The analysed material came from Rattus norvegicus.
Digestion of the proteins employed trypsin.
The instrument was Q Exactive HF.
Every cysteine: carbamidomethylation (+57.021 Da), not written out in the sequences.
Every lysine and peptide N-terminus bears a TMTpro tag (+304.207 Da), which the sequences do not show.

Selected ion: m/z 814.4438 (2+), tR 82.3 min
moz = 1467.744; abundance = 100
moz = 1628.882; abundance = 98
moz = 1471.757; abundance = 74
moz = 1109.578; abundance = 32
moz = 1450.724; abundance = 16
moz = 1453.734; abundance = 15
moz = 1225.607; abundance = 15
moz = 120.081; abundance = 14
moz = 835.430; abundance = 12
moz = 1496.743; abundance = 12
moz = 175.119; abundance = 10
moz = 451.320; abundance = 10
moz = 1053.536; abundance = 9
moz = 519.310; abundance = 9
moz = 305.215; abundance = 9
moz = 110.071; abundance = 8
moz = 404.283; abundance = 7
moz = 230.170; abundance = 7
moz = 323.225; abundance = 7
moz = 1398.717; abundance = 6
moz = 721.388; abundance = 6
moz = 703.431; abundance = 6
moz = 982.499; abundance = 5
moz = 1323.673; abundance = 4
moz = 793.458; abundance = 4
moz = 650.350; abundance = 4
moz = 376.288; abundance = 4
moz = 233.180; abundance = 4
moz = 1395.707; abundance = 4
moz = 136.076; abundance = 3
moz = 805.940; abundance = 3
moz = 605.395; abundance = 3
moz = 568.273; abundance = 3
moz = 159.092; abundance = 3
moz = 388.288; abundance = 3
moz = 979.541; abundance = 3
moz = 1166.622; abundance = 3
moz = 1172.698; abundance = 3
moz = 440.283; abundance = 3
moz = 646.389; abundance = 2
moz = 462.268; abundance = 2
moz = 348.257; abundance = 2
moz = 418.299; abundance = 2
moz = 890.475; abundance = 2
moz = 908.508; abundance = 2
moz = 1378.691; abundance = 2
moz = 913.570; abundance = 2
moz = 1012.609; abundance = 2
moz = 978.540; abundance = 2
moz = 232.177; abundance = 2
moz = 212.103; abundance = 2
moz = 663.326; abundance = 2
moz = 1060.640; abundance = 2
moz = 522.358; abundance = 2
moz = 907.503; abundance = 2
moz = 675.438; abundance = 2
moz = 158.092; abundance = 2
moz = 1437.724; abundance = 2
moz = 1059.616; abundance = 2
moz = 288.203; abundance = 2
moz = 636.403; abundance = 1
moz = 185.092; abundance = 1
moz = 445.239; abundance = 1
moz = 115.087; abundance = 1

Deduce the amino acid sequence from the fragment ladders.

In neutral form, the 2+ precursor at m/z 814.4438 has a mass of 1626.873 Da.

y ladder from the C-terminus, baseline water + proton = 19.018:
y1 175.119: +156.101 = R
y2 288.203: +113.084 = L/I
y4 462.268: +174.065 = a gap consistent with S + S
y6 646.389: +184.121 = possibly A + L/I
y7 793.458: +147.069 = F
y8 907.503: +114.045 = N
y9 978.540: +71.037 = A
y10 1109.578: +131.038 = M
How far from the last y ion to MH+? 518.30 = possibly D + V, after taking off the terminal +304.21

Stepping through the b ions from the N-terminus, beginning from a proton (1.007):
b1 404.283: +403.276 = V with the terminal +304.21
b2 519.310: +115.027 = D
b3 650.350: +131.040 = M
b4 721.388: +71.038 = A
b5 835.430: +114.042 = N
b6 982.499: +147.069 = F
b7 1053.536: +71.037 = A
b8 1166.622: +113.086 = L/I

Partial sequence: VDMANFAL[174.065]LR. Mass does not tell L from I, so L stands for either.

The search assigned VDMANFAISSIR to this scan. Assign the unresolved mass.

174.065 Da is SS, whose residues add up to 174.064.
The whole peptide comes to 1626.872 Da, against 1626.873 measured.

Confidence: almost certain
Explained peaks:
m/z 120.081: imm. F
m/z 158.092: y1-NH3
m/z 175.119: y1
m/z 288.203: y2
m/z 305.215: cleaved tag
m/z 376.288: a1
m/z 404.283: b1
m/z 445.239: y4-NH3
m/z 462.268: y4
m/z 519.310: b2
m/z 646.389: y6
m/z 650.350: b3
m/z 721.388: b4
m/z 793.458: y7
m/z 835.430: b5
m/z 890.475: y8-NH3
m/z 907.503: y8
m/z 978.540: y9
m/z 982.499: b6
m/z 1053.536: b7
m/z 1109.578: y10
m/z 1166.622: b8